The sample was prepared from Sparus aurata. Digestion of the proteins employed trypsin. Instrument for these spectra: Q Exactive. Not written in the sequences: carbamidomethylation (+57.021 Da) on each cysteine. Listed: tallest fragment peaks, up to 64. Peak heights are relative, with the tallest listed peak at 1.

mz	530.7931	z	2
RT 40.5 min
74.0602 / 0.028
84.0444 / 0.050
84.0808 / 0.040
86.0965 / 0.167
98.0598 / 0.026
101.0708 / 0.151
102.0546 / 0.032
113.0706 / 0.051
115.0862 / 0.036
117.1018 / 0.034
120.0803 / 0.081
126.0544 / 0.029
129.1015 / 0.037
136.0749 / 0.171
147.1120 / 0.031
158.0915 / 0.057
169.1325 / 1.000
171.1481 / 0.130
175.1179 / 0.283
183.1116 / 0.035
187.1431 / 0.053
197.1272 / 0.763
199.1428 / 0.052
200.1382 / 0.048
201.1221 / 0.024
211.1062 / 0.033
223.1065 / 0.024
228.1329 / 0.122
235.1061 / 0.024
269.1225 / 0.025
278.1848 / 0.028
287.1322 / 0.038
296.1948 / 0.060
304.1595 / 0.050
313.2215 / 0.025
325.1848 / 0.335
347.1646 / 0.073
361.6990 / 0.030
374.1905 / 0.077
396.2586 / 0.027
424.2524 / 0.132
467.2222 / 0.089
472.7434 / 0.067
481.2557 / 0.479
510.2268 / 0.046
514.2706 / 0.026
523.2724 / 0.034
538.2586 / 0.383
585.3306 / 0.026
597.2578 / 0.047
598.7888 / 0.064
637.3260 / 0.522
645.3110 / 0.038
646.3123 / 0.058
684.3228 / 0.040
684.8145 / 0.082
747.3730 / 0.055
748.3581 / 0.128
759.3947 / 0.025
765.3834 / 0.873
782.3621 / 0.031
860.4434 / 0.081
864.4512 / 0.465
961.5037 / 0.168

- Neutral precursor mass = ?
  It is 1059.572 Da, since (m/z − 1.00728) × 2 gives that value.

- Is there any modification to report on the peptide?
  No.

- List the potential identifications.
  VPVQVAYER - 99%

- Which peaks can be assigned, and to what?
  immonium E-H2O 84.0444 | immonium Q 101.0708 | immonium E 102.0546 | immonium Y 136.0749 | y1-NH3 158.0915 | a2 169.1325 | y1 175.1179 | b2 197.1272 | internal VQ-CO 200.1382 | internal VQ 228.1329 | internal AY 235.1061 | b3-H2O 278.1848 | y2-NH3 287.1322 | b3 296.1948 | y2 304.1595 | internal PVQ 325.1848 | y6-H2O²⁺ 374.1905 | a4 396.2586 | b4 424.2524 | y3 467.2222 | y8-NH3²⁺ 472.7434 | y8²⁺ 481.2557 | y4 538.2586 | y5 637.3260 | y6-H2O 747.3730 | y6-NH3 748.3581 | y6 765.3834 | y7 864.4512 | y8 961.5037

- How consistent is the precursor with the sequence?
  Calculation gives m/z 530.7929, hence an error of +0.3 ppm.

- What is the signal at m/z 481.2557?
  What appears at m/z 481.2557 is y8²⁺, namely the last 8 residues (PVQVAYER), charge 2+.